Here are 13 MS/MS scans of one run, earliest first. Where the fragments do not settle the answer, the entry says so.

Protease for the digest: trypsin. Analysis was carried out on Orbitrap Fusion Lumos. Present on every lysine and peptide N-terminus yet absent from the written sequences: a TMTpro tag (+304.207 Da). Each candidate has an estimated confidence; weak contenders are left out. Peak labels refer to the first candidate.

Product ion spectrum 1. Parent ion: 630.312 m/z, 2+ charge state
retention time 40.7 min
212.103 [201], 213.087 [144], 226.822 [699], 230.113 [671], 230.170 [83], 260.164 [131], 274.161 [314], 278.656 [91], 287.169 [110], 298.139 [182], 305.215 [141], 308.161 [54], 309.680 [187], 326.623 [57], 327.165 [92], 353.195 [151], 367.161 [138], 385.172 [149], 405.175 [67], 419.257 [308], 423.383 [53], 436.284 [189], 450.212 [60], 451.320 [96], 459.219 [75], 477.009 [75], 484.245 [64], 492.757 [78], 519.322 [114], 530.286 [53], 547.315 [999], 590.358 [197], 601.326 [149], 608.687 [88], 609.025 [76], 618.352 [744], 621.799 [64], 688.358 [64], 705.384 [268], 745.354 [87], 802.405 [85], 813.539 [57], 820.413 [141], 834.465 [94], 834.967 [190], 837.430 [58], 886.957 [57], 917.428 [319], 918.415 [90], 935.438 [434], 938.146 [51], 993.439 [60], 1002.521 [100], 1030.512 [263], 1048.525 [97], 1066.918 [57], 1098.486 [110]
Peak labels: 212.103 = y2-H2O, 213.087 = y2-NH3, 230.113 = y2, 305.215 = whole tag, 419.257 = b1, 519.322 = a2, 530.286 = b2-NH3, 547.315 = b2, 590.358 = a3, 601.326 = b3-NH3, 618.352 = b3, 621.799 = parent-NH3++, 688.358 = b4-NH3, 705.384 = b4, 802.405 = b5, 917.428 = b6, 1002.521 = a7, 1030.512 = b7
Suggested sequence: NQASN[Ammonia-loss]DLPN (75%)
Observed mass: 1258.609 Da

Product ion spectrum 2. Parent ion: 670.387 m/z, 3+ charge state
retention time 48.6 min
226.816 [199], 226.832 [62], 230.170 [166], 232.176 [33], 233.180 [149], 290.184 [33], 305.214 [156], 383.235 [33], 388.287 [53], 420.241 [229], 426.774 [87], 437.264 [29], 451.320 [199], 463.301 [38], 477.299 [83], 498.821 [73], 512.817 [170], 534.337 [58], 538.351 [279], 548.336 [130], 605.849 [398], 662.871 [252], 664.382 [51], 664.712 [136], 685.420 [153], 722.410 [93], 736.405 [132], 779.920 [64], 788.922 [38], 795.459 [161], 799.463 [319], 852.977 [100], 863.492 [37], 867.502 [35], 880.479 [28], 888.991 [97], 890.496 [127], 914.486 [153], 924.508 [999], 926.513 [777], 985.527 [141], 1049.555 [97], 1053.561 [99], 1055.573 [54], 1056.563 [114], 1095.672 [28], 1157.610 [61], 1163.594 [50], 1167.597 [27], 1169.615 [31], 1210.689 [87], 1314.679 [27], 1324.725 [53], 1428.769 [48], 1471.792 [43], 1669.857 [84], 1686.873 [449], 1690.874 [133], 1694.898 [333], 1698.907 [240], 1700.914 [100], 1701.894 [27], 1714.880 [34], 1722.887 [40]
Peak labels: 305.214 = whole tag, 420.241 = b1, 426.774 = b2++, 451.320 = y1, 477.299 = b3++, 512.817 = b4++, 538.351 = y2, 548.336 = b5++, 605.849 = b6++, 662.871 = b7++, 664.382 = parent-H2O+++, 664.712 = parent-NH3+++, 685.420 = y3, 736.405 = b8++, 779.920 = b9++, 795.459 = y9++, 799.463 = y4, 914.486 = y5, 985.527 = y6, 1056.563 = y7, 1095.672 = b5, 1157.610 = y8, 1210.689 = b6, 1324.725 = b7, 1471.792 = b8
Suggested sequence: DKTAAN[Deamidated]NFSK (99%)
Protein match: Elongation factor G 2 (fusA2, Q6MP77)
Observed mass: 2008.139 Da

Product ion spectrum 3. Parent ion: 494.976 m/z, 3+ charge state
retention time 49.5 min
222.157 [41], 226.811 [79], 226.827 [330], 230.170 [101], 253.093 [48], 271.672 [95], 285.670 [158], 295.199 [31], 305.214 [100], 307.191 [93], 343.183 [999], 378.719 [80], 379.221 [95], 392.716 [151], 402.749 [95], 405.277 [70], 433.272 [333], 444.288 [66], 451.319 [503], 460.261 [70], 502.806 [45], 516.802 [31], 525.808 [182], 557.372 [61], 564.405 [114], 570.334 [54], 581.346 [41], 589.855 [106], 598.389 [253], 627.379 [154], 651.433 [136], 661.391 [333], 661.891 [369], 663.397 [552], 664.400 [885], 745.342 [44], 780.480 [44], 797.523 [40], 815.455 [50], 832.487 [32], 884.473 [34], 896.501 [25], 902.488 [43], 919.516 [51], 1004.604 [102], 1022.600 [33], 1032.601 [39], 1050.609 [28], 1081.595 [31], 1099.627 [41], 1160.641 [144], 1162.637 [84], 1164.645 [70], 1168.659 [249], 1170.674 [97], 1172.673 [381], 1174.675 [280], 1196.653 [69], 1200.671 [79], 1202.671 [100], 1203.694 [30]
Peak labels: 305.214 = whole tag, 451.319 = y1, 460.261 = b5++, 502.806 = y6-H2O++, 516.802 = b6++, 557.372 = b2-NH3, 564.405 = y2, 651.433 = y3, 780.480 = y4, 815.455 = b4-NH3, 832.487 = b4, 902.488 = b5-NH3, 919.516 = b5, 1004.604 = y6-H2O, 1022.600 = y6, 1032.601 = b6
Suggested sequence: RLEESLK (80%)
Observed mass: 1481.906 Da

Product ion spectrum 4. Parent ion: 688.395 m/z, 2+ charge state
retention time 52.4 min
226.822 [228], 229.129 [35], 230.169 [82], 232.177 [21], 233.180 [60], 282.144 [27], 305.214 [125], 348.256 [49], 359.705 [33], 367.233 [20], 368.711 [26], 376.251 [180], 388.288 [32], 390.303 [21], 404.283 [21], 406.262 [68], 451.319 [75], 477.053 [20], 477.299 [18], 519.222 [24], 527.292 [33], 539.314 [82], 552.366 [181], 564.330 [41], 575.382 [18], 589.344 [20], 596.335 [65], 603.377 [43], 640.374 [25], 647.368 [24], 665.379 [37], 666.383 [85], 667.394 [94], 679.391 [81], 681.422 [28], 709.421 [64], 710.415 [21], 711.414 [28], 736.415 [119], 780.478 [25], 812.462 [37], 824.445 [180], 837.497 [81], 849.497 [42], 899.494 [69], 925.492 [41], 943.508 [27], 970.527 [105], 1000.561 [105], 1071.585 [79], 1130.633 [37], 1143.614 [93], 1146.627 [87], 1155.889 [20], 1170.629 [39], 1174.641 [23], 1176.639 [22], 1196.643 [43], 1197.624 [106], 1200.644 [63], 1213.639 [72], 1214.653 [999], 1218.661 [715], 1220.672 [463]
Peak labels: 229.129 = y2-NH3, 305.214 = whole tag, 406.262 = b1, 477.299 = b2, 527.292 = y5, 564.330 = b3, 640.374 = y6, 647.368 = b4-H2O, 665.379 = b4, 679.391 = parent-H2O++, 711.414 = y7, 736.415 = b5, 812.462 = y8, 849.497 = b6, 899.494 = y9, 970.527 = y10, 1130.633 = b9
Suggested sequence: TASTALE[Dehydrated]GIAR (40%)
Observed mass: 1374.775 Da

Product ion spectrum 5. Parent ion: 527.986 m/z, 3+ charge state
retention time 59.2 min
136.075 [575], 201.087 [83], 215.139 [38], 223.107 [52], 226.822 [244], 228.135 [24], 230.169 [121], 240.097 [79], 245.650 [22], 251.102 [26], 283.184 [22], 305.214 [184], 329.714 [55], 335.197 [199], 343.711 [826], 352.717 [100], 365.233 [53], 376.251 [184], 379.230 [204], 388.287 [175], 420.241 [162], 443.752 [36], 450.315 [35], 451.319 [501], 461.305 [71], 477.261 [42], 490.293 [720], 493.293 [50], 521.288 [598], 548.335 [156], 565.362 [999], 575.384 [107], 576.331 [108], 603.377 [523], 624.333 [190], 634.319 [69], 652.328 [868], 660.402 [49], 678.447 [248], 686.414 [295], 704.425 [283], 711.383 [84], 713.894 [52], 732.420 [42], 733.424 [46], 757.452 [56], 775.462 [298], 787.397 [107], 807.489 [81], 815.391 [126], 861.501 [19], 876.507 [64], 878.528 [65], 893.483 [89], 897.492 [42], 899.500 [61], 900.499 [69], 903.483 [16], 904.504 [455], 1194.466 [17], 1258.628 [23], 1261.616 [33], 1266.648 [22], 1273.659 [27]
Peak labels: 201.087 = internal AQ[Deamidated], 215.139 = internal LT, 228.135 = internal NL, 283.184 = y2++, 305.214 = whole tag, 376.251 = b1, 451.319 = y1, 490.293 = b2, 548.335 = y2-NH3, 565.362 = y2, 575.384 = a3, 603.377 = b3, 678.447 = y3, 686.414 = b4-H2O, 704.425 = b4, 757.452 = b5-H2O, 775.462 = b5, 807.489 = y4, 861.501 = y5-NH3, 876.507 = a6, 878.528 = y5, 904.504 = b6
Suggested sequence: ANLTAQ[Deamidated]INK (99%)
Observed mass: 1580.936 Da

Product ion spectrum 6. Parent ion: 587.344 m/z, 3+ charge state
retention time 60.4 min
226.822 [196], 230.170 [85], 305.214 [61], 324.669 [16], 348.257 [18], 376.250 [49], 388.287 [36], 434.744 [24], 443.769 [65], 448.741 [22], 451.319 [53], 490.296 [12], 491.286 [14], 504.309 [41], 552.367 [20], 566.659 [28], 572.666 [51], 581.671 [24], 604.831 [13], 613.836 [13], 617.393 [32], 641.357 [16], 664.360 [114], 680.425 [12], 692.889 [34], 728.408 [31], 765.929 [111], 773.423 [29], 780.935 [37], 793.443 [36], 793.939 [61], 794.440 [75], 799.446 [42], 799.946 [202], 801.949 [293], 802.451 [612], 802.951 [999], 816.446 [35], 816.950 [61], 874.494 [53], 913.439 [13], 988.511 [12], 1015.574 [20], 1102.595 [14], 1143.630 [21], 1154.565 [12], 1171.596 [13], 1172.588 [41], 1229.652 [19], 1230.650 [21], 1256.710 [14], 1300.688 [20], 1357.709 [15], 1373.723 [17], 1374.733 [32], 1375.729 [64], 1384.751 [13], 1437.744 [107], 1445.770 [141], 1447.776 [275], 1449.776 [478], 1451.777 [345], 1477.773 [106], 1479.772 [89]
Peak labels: no ion series assigned
Suggested sequence: none found
Observed mass: 1759.010 Da

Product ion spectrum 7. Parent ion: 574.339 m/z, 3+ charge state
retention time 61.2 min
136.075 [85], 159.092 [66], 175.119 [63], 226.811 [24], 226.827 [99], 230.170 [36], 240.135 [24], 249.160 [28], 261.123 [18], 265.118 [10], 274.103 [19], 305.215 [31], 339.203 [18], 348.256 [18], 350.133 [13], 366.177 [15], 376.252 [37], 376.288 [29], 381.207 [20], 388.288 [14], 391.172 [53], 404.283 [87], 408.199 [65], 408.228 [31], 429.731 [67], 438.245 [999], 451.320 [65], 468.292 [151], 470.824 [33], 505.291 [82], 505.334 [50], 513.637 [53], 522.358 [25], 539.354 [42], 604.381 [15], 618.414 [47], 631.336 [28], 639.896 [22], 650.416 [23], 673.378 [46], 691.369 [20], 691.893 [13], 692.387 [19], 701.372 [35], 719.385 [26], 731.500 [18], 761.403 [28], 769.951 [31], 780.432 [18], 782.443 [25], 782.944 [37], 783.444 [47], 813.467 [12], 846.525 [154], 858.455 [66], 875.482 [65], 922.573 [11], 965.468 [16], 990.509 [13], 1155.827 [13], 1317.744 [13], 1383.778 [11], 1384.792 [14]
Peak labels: 175.119 = y1, 305.215 = whole tag, 376.288 = a1, 381.207 = y7-NH3++, 404.283 = b1, 408.199 = internal PN[Ammonia-loss]GR, 429.731 = y8-NH3++, 438.245 = y8++, 468.292 = y4, 505.334 = b2, 618.414 = b3, 731.500 = b4, 761.403 = y7-NH3, 846.525 = b5, 858.455 = y8-NH3, 875.482 = y8, 990.509 = y9
Suggested sequence: VTIIDPN[Ammonia-loss]GRPPVR (70%)
Observed mass: 1719.995 Da

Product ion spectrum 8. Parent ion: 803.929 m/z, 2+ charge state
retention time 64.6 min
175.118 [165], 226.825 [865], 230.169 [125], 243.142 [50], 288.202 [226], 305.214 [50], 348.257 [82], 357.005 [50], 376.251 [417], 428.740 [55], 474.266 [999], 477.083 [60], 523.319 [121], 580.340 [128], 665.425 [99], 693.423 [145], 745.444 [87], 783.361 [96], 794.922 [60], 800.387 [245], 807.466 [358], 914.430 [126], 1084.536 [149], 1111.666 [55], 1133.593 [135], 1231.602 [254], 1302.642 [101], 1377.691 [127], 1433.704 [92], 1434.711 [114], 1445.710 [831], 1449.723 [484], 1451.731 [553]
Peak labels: 175.118 = y1, 288.202 = y2, 305.214 = whole tag, 348.257 = a1, 376.251 = b1, 474.266 = y4, 523.319 = b2, 580.340 = b3, 665.425 = a4, 693.423 = b4, 783.361 = y7-NH3, 794.922 = parent-H2O++, 800.387 = y7, 807.466 = b5, 914.430 = y8, 1084.536 = y10, 1133.593 = b8, 1231.602 = y11
Suggested sequence: AFGLNPNN[Deamidated]GELR (99%)
Protein match: Uncharacterized protein (Bd0075, Q6MRK3)
Observed mass: 1605.843 Da

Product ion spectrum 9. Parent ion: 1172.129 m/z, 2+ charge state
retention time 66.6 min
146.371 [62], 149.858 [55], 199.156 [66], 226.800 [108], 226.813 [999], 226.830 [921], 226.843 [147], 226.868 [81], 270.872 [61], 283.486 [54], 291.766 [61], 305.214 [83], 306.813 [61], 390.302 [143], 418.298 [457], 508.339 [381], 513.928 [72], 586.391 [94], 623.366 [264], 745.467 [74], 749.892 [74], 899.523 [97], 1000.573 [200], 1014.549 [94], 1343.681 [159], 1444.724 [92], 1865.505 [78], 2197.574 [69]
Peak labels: 305.214 = whole tag, 390.302 = a1, 418.298 = b1, 508.339 = y2, 586.391 = b3, 623.366 = y3, 899.523 = b7, 1000.573 = b8, 1014.549 = y6, 1343.681 = y9, 1444.724 = y10
Suggested sequence: LPAGGQATPMTYEVN[Deamidated]GK (90%)
Observed mass: 2342.243 Da

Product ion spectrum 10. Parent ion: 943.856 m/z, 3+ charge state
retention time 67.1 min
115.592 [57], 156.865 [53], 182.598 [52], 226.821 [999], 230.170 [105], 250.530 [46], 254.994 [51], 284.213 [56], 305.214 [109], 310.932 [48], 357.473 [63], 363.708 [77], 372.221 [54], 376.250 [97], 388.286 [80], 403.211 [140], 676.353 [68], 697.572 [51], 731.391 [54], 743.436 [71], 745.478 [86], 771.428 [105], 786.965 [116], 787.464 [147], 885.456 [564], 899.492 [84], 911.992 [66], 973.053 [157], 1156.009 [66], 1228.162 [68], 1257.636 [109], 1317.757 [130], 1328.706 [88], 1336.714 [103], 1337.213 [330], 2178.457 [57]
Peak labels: no ion series assigned
Suggested sequence: unknown
Observed mass: 2828.546 Da

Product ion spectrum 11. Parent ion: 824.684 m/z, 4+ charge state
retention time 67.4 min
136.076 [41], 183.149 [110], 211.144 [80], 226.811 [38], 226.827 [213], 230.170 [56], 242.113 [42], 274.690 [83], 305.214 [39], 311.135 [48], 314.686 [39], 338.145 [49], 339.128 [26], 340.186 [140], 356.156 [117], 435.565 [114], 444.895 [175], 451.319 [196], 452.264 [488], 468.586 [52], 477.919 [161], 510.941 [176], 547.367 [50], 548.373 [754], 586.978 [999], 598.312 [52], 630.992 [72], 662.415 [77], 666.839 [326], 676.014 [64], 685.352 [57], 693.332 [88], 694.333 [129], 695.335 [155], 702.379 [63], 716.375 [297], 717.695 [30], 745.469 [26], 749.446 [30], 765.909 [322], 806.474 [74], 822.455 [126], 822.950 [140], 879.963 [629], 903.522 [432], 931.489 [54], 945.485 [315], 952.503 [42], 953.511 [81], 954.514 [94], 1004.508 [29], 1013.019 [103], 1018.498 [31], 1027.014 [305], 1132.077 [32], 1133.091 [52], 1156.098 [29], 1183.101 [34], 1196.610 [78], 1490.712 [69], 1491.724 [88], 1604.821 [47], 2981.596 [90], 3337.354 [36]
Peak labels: 136.076 = imm Y, 183.149 = internal PL-CO, 211.144 = internal PL, 242.113 = internal PGS, 274.690 = y2++, 305.214 = whole tag, 340.186 = internal PLE, 356.156 = internal PGSN, 444.895 = b10+++, 451.319 = y1, 452.264 = y6++, 477.919 = b11+++, 510.941 = b12+++, 548.373 = y2, 586.978 = b14+++, 598.312 = b9++, 662.415 = y3, 666.839 = b10++, 716.375 = b11++, 749.446 = y4, 765.909 = b12++, 806.474 = y5, 822.455 = b13++, 822.950 = b13++ 13C, 879.963 = b14++, 903.522 = y6, 945.485 = b15++, 1018.498 = b16-NH3++, 1027.014 = b16++, 1132.077 = b18++, 1196.610 = b19++
Suggested sequence: QSGGRGQYGHVVIDMYPLEPGSNPK isolated at M+1 (99%)
Observed mass: 3294.707 Da (M+1 peak)

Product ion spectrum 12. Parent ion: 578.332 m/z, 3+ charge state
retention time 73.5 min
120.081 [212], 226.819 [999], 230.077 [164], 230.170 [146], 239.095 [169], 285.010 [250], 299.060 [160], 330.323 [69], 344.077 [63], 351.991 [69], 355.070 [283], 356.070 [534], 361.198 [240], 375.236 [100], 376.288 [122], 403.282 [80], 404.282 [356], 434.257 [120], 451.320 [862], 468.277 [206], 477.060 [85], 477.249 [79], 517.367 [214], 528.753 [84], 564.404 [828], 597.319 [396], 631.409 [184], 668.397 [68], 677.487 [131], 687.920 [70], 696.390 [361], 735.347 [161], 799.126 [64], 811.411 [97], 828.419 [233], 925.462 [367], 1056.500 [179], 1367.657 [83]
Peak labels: 451.320 = y1, 468.277 = b1, 564.404 = y2, 597.319 = b2, 668.397 = a3, 677.487 = y3, 696.390 = b3, 811.411 = b4, 925.462 = b5, 1056.500 = b6
Suggested sequence: YEVN[Deamidated]NMLLK (85%); else YEVNN[Deamidated]MLLK (15%)
Observed mass: 1731.974 Da

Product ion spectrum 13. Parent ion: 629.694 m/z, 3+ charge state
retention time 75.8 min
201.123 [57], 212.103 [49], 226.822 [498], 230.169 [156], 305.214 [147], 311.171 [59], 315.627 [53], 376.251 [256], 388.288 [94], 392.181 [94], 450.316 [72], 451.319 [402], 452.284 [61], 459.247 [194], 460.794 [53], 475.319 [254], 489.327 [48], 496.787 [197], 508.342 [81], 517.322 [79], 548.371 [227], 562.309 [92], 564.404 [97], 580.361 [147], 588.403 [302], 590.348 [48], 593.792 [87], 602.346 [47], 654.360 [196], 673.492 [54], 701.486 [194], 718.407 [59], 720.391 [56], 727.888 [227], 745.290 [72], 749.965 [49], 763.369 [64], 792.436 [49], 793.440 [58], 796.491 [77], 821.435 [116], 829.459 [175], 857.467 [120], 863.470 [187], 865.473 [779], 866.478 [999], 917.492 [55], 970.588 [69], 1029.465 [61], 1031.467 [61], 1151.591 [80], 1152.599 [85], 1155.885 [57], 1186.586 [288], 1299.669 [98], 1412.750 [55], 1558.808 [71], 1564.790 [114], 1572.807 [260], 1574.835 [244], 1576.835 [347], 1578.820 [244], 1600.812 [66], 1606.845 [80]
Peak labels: 305.214 = whole tag, 376.251 = b1, 451.319 = y1, 459.247 = y5++, 475.319 = b2, 580.361 = y2, 588.403 = b3, 593.792 = y8++, 673.492 = a4, 701.486 = b4, 917.492 = y5, 970.588 = b7, 1186.586 = y8, 1299.669 = y9, 1412.750 = y10
Suggested sequence: AVLLPGDLSDEK with a sodium ion in place of a proton (+21.982 Da) (unlocalised) (90%)
Observed mass: 1886.060 Da